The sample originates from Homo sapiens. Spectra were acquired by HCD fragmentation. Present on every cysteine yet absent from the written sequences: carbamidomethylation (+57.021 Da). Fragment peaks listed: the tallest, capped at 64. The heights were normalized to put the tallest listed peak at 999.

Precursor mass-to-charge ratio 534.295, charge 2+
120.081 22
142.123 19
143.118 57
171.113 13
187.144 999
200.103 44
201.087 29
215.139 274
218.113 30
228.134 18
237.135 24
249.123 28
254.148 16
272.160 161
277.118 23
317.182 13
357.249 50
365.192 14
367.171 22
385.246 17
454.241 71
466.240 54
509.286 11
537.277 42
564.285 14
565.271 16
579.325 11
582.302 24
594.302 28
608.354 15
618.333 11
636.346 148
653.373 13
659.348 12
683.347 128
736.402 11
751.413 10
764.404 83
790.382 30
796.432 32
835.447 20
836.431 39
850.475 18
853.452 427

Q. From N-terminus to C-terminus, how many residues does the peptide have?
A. Residues: 10.

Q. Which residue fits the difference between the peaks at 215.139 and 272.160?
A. The peaks are 57.021 apart, matching glycine (G) with residue mass 57.021.

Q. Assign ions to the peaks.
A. internal LG-28 143.118 | internal LG 171.113 | a_2 187.144 | y_2-18 200.103 | y_2-17 201.087 | b_2 215.139 | y_2 218.113 | internal VQ 228.134 | internal HV 237.135 | b_3-18 254.148 | b_3 272.160 | y_3 317.182 | a_4 357.249 | internal QHV 365.192 | internal TQH 367.171 | b_4 385.246 | y_4 454.241 | internal TQHV 466.240 | y_5-17 565.271 | y_5 582.302 | y_6 683.347 | b_7 751.413 | y_7 796.432 | y_8-18 835.447 | y_8-17 836.431 | b_8 850.475 | y_8 853.452

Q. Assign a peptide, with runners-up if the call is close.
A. TLGLTQHVQA (very high)

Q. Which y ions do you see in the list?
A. y2, y3, y4, y5, y6, y7 and y8.